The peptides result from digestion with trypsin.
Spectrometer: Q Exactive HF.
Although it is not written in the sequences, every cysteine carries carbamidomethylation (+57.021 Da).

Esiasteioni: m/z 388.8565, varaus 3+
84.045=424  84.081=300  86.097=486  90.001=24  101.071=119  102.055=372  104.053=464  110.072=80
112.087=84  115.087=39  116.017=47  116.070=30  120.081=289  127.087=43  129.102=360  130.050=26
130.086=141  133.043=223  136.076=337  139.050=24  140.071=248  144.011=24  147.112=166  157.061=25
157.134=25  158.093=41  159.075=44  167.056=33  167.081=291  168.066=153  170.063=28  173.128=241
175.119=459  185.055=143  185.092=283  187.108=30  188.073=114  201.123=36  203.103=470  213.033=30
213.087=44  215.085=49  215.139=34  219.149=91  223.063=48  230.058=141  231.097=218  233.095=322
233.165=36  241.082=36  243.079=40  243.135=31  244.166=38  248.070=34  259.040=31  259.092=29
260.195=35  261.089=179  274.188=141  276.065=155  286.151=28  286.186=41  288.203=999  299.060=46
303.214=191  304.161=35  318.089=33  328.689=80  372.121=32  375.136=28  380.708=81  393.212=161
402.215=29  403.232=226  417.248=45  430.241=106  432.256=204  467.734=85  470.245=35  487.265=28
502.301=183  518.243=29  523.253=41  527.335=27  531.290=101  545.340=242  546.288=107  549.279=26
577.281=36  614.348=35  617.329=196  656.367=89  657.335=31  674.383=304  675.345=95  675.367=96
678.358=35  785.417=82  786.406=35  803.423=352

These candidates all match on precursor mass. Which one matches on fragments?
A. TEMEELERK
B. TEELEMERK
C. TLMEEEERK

Selected: A, TEMEELERK. How many b and y ions match? 9 for A, 5 for B and 4 for C.

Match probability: 0.99
Labelled peaks:
y_1 +K	147.112
y_2 +R	303.214
y_3 +E	432.256
y_4 +L	545.340
y_5 +E	674.383
y_6 +E	803.423
y_6(2+)	402.215
y_7(2+) +M	467.734
b_2 +TE	231.097
y_1-H2O	129.102
y_1-NH3	130.086
y_2-NH3	286.186
y_5-H2O	656.367
y_5-H2O(2+)	328.689
y_6-H2O	785.417
y_6-H2O(2+)	393.212
y_8-H2O(2+)	523.253
b_2-H2O	213.087
a_2	203.103
imm E-H2O	84.045
imm K-NH3	84.081
imm L/I	86.097
imm E	102.055
imm M	104.053
imm R-NH3	112.087